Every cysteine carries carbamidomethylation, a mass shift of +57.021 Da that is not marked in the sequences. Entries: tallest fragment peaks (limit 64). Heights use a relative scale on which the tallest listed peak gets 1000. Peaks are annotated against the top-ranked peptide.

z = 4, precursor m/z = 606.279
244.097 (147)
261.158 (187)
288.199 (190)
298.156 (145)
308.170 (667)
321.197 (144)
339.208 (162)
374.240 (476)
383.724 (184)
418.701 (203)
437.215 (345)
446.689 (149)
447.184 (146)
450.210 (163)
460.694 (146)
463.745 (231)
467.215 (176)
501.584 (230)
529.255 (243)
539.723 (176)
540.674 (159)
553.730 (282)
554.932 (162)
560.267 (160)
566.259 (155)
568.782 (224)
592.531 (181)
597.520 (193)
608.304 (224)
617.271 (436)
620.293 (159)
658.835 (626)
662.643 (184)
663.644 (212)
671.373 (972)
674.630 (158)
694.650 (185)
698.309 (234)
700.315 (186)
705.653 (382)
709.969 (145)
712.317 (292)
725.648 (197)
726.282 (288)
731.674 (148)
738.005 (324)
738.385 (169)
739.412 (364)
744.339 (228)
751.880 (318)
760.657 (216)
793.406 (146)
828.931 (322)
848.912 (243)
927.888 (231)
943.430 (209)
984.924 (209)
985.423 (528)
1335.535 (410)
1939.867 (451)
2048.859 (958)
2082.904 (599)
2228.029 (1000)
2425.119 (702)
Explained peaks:
y2 261.158
y3 374.240
y6 671.373
y10^2 608.304
y11^2 658.835
y12^2 751.880
y12^3 501.584
y14^2 848.912
y16^3 662.643
y17^3 705.653
y18 2228.029
b3 308.170
b4 437.215
b5 566.259
b6 726.282
b8^2 460.694
b9^2 553.730
b11 1335.535
b17 2048.859
y16-NH3^2 984.924
Suggested sequence: GHIEECGHWTQMERPAELNK
P(correct): 99%
Not ruled out: none in contention
Elemental formula: C102H156N32O33S2; Calculated mass: 2421.0954 Da; Intensity explained: 44%; Cleavages seen: 12 of 19; Order not fixed by the main ion series: G1-H2, G7-H8, M12-R14, P15-E17, N19-K20

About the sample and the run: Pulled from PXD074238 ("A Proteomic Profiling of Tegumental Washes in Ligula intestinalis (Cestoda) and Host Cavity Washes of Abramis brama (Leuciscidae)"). The sample: extract: PBS wash with protease inhibitors. The digest was prepared with trypsin. Source instrument: timsTOF Pro.